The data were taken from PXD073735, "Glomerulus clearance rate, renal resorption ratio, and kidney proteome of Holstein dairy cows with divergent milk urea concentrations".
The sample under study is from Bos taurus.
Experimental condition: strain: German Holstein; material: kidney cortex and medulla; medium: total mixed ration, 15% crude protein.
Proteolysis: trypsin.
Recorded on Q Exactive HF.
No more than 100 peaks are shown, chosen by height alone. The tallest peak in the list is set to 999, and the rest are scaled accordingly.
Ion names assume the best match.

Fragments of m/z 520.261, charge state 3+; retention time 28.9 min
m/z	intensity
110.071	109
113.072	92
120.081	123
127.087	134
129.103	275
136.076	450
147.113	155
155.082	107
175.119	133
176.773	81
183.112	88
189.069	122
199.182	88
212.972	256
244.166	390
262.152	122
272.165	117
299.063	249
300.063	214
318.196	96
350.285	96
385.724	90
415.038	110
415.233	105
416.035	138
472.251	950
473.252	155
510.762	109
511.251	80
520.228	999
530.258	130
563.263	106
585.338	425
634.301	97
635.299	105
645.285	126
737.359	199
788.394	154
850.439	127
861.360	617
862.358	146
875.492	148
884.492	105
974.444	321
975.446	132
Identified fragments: 147.11 y_1 +K, 244.17 y_2 +P, 415.23 y_4 +GN, 472.25 y_5 +G, 585.34 y_6 +I, 530.26 b_6, 645.29 b_7 +N(+0.98), 861.36 b_9 +TD, 974.44 b_10 +L, 129.10 y_1-H2O, 120.08 b_3-H2O++, 473.25 y_5 isotope, 862.36 b_9 isotope, 975.45 b_10 isotope
Possible sequences: {"KGASDAN(+0.98)TDLIGGNPK": "98%"}
Formula: C64H107N19O26
Theoretical neutral mass: 1557.7635 Da
Matched intensity: 44%
Protein's organism: Bos taurus
Precursor neutral mass: 1557.761 Da
Order not shown by the fragments: K1-A6, T8-D9, G13-N14